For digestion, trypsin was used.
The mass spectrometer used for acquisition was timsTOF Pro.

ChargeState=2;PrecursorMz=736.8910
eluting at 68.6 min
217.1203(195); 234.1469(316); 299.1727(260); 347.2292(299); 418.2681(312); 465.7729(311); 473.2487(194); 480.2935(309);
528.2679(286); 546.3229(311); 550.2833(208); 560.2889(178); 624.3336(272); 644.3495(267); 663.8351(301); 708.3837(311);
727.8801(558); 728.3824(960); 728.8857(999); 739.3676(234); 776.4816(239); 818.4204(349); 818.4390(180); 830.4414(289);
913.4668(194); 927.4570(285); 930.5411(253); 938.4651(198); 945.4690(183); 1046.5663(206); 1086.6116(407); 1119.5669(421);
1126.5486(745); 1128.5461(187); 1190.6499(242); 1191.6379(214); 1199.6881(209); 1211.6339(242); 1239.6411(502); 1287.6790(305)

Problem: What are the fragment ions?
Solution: precursor-NH3++ 13C at 728.89; precursor-NH3++ at 728.38; b10 at 1126.55; precursor-H2O++ at 727.88; b11 at 1239.64; y2 at 234.15; y4 at 418.27; y8++ at 465.77; y5 at 546.32; y12++ at 708.38; y11 at 1287.68; b12++ at 663.84; y3 at 347.23; b9++ at 528.27; b8 at 927.46; y11++ at 644.35; b3 at 299.17; y8 at 930.54; y2-NH3 at 217.12

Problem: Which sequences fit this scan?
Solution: GQLEDLRDQALSK
Certainty: 99%

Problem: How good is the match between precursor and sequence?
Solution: The error is +3.0 ppm, given a calculated m/z of 736.8888.

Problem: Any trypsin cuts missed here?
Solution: 1 found, after R7.

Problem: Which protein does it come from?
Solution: Myosin heavy chain (QVE165_LOCUS18469, A0A814LPC1, Adineta steineri), residues 779 to 791; the same sequence is also encoded elsewhere (other genes: 12).